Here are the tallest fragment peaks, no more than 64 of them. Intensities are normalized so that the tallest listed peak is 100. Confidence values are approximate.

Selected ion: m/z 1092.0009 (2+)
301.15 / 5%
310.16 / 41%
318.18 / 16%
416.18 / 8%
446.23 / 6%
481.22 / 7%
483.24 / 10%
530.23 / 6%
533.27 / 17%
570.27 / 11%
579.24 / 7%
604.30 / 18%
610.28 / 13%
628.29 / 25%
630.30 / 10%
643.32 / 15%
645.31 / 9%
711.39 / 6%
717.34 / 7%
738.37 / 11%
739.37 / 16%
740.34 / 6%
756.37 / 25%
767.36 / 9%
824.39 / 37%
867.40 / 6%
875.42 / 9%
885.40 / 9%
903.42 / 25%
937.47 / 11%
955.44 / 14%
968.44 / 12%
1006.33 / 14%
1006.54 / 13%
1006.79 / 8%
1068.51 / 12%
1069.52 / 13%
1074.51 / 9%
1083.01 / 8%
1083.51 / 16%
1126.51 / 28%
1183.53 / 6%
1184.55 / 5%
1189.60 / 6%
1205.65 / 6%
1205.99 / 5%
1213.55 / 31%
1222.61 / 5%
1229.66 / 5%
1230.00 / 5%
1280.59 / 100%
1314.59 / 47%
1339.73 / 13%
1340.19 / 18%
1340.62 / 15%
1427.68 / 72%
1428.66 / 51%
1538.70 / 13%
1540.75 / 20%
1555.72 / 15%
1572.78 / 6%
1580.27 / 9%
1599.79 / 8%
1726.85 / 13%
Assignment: WSK(+226.08)QFPDMIGYASQGGGK
Assignment confidence: probable, 90%
Mods: biotinylation on K3
Error: -4.7 ppm
Order not shown by the fragments: W1-S2, Q4-F5, G15-K18
Fragment assignments: 318.18 [y4], 446.23 [y5], 533.27 [y6], 604.30 [y7], 767.36 [y8], 824.39 [y9], 937.47 [y10], 1068.51 [y11], 1183.53 [y12], 1280.59 [y13], 1555.72 [y15], 955.44 [y16^2], 628.29 [b3], 903.42 [b5], 301.15 [y4-17], 1538.70 [y15-17], 610.28 [b3-18], 885.40 [b5-18], 875.42 [a5], 483.24 [internal K(+226.08)Q], 570.27 [internal SK(+226.08)Q], 630.30 [internal K(+226.08)QF], 717.34 [internal SK(+226.08)QF], 1069.52 [y11 13C]

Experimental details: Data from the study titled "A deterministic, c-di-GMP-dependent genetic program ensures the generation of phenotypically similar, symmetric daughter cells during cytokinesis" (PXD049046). Species of origin: Myxococcus xanthus. Cells with biotin 100 µM and cephalexin 35 µg/ml for 4 h; RIPA lysis, streptavidin bead enrichment, on-bead trypsin digest, C18 desalting; nanoLC C18 40 min gradient, Orbitrap Exploris 480, data-dependent acquisition. Recorded for this sample: material: cells; treatment: biotin 100 µM and cephalexin 35 µg/ml; time: 4 h; medium: 1% CTT liquid medium; extract: streptavidin enrichment of biotinylated proteins, on-bead tryptic digest. Proteins were subjected to digestion with trypsin. Instrument and fragmentation method: Orbitrap Exploris 480, HCD.